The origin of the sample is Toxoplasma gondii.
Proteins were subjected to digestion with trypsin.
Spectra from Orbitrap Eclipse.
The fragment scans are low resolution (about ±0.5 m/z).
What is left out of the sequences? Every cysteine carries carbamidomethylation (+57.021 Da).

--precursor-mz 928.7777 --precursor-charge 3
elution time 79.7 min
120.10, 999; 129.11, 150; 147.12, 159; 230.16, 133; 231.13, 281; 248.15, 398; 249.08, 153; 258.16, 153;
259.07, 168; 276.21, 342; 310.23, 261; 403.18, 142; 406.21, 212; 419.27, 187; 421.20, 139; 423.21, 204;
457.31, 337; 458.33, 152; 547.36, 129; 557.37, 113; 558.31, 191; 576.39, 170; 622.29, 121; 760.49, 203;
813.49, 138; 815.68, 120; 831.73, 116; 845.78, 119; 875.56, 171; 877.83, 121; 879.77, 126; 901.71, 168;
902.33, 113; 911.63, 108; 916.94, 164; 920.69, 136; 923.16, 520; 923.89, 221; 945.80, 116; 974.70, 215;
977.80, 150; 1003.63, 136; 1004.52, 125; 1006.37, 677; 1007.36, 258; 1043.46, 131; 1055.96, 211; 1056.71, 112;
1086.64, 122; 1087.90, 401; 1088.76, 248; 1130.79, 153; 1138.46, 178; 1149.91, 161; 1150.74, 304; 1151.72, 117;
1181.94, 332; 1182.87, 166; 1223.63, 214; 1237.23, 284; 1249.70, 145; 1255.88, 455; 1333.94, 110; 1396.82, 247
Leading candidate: QFFSTYGTVEEVFVM(+15.99)KDNVQNTGK
Probability: 0.99
Monoisotopic mass: 2783.3112 Da
Error: +0.0 ppm
Explained intensity: 48%
Protein match: RNA recognition motif-containing protein (TGME49_321500, S8FBK6)
Observed mass: 2783.311 Da
Residues whose order the peaks leave open: Q1-F2, T8-V9, E10-V12, N18-V19, N21-G23
Annotated peaks: immonium F = 120.10; y1 = 147.12; a2 = 248.15; b2-H2O = 258.16; b2 = 276.21; b3-NH3 = 406.21; y4 = 419.27; b3 = 423.21; y5 = 547.36; y7 = 760.49; y8 = 875.56; y15++ = 877.83; parent-H2O+++ = 923.16; y17++ = 977.80; y9 = 1003.63; y18++ = 1006.37; y19++ = 1087.90; y20++ = 1138.46; y10 = 1150.74; y10 M+1 = 1151.72; y21++ = 1181.94; y11 = 1249.70; y12 = 1396.82